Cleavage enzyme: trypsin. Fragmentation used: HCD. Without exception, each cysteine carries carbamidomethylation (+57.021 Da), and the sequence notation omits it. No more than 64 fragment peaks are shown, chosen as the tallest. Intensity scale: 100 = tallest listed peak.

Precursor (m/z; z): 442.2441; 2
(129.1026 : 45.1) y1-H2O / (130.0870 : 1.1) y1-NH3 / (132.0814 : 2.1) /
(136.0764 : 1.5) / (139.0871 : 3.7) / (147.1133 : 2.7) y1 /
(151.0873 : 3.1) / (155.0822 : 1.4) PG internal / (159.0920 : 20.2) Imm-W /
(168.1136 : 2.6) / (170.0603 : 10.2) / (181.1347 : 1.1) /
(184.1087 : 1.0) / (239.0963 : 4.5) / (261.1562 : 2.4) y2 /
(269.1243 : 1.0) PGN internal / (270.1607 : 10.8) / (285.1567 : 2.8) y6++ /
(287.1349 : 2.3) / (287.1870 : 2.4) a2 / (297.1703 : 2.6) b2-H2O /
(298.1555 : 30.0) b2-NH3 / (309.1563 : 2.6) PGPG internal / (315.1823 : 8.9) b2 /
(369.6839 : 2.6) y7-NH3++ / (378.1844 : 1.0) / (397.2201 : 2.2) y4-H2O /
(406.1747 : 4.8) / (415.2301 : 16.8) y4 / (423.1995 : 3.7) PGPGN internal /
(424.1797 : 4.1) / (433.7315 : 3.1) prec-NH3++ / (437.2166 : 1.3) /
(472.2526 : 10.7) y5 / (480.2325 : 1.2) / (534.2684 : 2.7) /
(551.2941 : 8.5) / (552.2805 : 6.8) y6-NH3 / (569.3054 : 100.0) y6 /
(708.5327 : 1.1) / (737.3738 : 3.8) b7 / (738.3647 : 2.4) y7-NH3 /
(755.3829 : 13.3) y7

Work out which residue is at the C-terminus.
K, that is, lysine.

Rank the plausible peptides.
KWPGPGNK
Match probability: 99%

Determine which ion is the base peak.
m/z 569.3054 is y6: the last 6 residues (PGPGNK), charge 1+.

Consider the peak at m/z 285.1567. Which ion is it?
m/z 285.1567 represents y6++, namely the last 6 residues (PGPGNK), charge 2+.

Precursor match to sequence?
The calculated m/z equals 442.2429; accordingly, the error equals +2.8 ppm.

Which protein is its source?
Zinc finger CCCH domain-containing protein 8 (ZC3H8, Q8N5P1), residues 147 to 154.